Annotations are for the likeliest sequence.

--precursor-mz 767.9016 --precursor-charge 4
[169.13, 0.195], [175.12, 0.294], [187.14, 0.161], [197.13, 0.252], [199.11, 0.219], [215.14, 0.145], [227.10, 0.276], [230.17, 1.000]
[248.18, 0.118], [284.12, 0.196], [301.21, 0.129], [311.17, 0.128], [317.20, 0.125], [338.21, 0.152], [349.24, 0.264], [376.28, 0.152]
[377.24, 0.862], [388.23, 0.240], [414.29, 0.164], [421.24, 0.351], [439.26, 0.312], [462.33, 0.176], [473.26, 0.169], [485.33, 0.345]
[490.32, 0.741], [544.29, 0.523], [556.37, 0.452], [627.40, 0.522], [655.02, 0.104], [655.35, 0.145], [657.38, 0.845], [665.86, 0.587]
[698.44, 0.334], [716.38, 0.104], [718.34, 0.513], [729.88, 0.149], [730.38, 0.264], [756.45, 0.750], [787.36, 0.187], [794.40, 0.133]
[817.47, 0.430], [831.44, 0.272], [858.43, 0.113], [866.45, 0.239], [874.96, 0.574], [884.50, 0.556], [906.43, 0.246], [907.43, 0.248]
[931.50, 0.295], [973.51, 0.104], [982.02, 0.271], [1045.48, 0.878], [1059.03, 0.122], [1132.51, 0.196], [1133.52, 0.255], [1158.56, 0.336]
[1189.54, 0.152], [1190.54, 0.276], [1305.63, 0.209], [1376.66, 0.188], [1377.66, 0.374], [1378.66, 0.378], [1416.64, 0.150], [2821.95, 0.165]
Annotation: intact tag = 230.17, b4 = 657.38, b5 = 756.45, b3 = 544.29, y1 = 175.12, y6 = 787.36, b2 = 473.26, y10++ = 729.88, y11++ = 794.40, y16++ = 1059.03, y12++ = 858.43
Top candidate: (+229.16)-NEALVPVNSSLQEAWGK(+229.16)PEEEQR (90%)
Calculated mass: 3067.5980 Da; Intensity explained: 22%; Cleavages seen: 10 of 22; Protein: FYVE and coiled-coil domain-containing protein 1 (FYCO1, Q9BQS8); Position in protein: 571-593; Taxon: Homo sapiens; Precursor neutral mass: 3067.577 Da

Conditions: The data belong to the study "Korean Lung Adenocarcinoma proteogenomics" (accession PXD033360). Source species: Homo sapiens. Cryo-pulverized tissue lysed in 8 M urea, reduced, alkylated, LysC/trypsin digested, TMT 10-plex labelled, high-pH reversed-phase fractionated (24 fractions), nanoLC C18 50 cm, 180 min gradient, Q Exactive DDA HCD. The sample: material: lung tissue; clinical group: never-smoker lung adenocarcinoma without EGFR or ALK alteration; extract: tryptic peptides, high-pH reversed-phase fraction, global proteome; fraction: 11. Proteins were cut into peptides with trypsin. For these measurements the instrument was Q Exactive and fragmentation was done by HCD.